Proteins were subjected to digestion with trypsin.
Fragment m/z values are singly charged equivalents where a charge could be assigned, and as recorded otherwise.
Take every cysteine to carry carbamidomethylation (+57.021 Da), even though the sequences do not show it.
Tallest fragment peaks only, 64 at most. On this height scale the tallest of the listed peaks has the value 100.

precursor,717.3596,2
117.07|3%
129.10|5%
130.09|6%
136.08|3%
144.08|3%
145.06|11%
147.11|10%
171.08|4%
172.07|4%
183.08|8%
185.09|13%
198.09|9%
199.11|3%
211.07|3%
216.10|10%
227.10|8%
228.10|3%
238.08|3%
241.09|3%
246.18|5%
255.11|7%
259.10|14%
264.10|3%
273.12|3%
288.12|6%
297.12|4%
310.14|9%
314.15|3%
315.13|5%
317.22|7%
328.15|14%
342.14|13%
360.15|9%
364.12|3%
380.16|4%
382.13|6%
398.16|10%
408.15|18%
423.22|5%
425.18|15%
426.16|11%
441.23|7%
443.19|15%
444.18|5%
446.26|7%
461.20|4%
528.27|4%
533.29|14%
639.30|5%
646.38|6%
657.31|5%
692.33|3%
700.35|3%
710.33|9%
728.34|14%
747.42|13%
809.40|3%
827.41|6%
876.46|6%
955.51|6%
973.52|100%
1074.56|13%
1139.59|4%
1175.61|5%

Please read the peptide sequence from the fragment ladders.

Precursor at m/z 717.3596 and 2+, hence neutral mass 1432.705 Da.

Reading from the C-terminal end, the y series starts at water plus a proton (19.018):
y1 147.11: +128.09 = K
y2 246.18: +99.07 = V
y3 317.22: +71.04 = A
y4 446.26: +129.04 = E
y5 533.29: +87.03 = S
y6 646.38: +113.09 = L/I
y7 747.42: +101.04 = T
y8 876.46: +129.04 = E
y9 973.52: +97.06 = P
y10 1074.56: +101.04 = T
y11 1175.61: +101.05 = T
Last y -> MH+ (whole peptide): 258.10 = a gap consistent with E + E

Beginning at a proton (1.007), read the b ions from the N-terminus:
b2 145.06: +144.05 = tentatively G + S, order unknown
b3 259.10: +114.04 = N
b4 360.15: +101.05 = T
b5 461.20: +101.05 = T

Combined: [144.05]NTTPETLSEAVK. These steps give only the mass of each gap. Read L as L or I.

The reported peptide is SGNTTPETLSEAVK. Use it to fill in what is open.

144.05: SG, 144.053 by calculation
Calculated mass 1432.705 Da; observed 1432.705 Da.

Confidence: confident
Fragment matches: 973.52 y_9, 443.19 b_5-H2O, 328.15 int TPE, 259.10 b_3, 533.29 y_5, 1074.56 y_10, 342.14 b_4-H2O, 747.42 y_7, 145.06 b_2, 147.11 y_1, 216.10 int NT, 310.14 int TPE-H2O, 360.15 b_4, 198.09 int NT-H2O, 227.10 int PE, 317.22 y_3, 441.23 int PETL, 255.11 int GNT-H2O, 446.26 y_4, 955.51 y_9-H2O, 130.09 y_1-NH3, 876.46 y_8, 646.38 y_6, 288.12 int SEA, 657.31 int PETLSE, 129.10 y_1-H2O, 1175.61 y_11, 246.18 y_2, 461.20 b_5, 172.07 int GN, 528.27 int PETLS, 273.12 int GNT, 199.11 int TP, 241.09 b_3-H2O, 117.07 a_2, 144.08 int GN-CO